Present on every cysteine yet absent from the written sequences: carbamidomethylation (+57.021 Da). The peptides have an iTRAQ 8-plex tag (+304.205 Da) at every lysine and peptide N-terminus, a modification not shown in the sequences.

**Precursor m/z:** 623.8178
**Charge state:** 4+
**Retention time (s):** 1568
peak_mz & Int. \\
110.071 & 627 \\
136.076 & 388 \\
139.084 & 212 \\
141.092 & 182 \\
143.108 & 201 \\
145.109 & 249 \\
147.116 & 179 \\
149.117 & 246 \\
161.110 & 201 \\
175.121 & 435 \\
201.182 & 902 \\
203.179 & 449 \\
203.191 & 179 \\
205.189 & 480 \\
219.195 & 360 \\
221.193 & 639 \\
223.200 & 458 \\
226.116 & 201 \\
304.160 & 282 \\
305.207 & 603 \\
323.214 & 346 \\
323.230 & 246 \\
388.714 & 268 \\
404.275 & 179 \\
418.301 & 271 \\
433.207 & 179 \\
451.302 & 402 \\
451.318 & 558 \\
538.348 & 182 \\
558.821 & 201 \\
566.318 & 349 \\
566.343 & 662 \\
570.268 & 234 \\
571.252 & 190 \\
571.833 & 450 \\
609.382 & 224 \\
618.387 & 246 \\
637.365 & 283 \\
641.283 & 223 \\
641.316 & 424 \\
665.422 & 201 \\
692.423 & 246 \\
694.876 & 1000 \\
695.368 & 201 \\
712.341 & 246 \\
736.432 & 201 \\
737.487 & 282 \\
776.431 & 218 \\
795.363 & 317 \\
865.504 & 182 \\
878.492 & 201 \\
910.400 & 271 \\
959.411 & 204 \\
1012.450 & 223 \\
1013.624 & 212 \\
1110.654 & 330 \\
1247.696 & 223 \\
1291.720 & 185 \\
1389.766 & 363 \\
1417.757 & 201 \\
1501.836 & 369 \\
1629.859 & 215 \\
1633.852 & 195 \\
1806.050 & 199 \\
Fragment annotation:
  175.121 y(1)
  304.160 y(2)
  433.207 y(3)
  570.268 y(4)
  712.341 y(6)
  1013.624 b(3)
  571.833 b(4)^2
  1633.852 b(8)
  910.400 y(8)-CH4SO
  1501.836 b(7)-NH3
  110.071 imm(H)
Proposed sequence: KFEEFQTDM(+15.99)AAHEER (90%)
Modified residues: oxidation on M9
Theoretical neutral mass: 2491.2263 Da
Error: +6.3 ppm
Bonds covered: 8 of 14
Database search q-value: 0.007
Species: Felis catus
Observed mass: 2491.242 Da
Stretches of unproven order: K1-E3, F5-D8

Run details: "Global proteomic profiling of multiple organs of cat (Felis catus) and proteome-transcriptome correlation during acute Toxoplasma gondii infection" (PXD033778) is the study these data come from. Sample: Felis catus. Peptides were produced with trypsin as the protease. The instrument in this experiment was TripleTOF 5600.